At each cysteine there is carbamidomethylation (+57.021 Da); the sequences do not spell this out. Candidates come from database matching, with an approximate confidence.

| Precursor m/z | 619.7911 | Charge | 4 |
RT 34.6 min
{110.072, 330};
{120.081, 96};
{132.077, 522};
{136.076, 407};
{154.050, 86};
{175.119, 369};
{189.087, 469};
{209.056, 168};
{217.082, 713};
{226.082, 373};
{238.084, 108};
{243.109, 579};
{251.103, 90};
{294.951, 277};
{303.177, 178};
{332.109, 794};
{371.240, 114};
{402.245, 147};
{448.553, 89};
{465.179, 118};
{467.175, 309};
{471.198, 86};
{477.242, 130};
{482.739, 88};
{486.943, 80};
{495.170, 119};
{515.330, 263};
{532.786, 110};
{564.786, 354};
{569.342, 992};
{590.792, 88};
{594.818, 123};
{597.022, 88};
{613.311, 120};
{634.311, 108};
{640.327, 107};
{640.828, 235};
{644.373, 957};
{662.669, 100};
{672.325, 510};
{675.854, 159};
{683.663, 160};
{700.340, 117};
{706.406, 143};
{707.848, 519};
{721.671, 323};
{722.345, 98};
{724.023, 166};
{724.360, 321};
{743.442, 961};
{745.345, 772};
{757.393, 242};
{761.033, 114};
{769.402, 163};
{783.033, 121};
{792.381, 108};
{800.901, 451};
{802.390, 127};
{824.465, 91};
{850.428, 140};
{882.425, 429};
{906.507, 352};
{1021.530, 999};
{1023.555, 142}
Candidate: NQADFHYSVASQFQM(+15.99)HPTPVR
ID confidence: 0.99
Modified residues: oxidation on M15
Mass error: -1.5 ppm
Intensity explained: 44%
Bonds covered: 13 of 20
Protein: Desmoglein-4 (DSG4, Q86SJ6)
Location: 353-373
Protein's organism: Homo sapiens
Stretches of unproven order: N1-Q2, D4-F5, S11-Q12, F13-M15, P17-T18, P19-V20
Peak labels:
110.072 → Imm-H
120.081 → Imm-F
136.076 → Imm-Y
175.119 → y1
226.082 → b2-17
243.109 → b2
251.103 → internal-YS
371.240 → y3
448.553 → y11^3
471.198 → internal-ADFH
482.739 → y8-17^2
532.786 → y9-64^2
564.786 → y9^2
569.342 → y5
634.311 → y16^3
640.327 → y11-64^2
672.325 → y11^2
675.854 → y12-64^2
706.406 → y6
707.848 → y12^2
721.671 → y18^3
745.345 → y19^3
757.393 → y13^2
792.381 → y14-17^2
800.901 → y14^2
850.428 → y15-64^2
882.425 → y15^2

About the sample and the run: Sample origin: Homo sapiens. Proteins were proteolysed with trypsin. Fragmentation | HCD.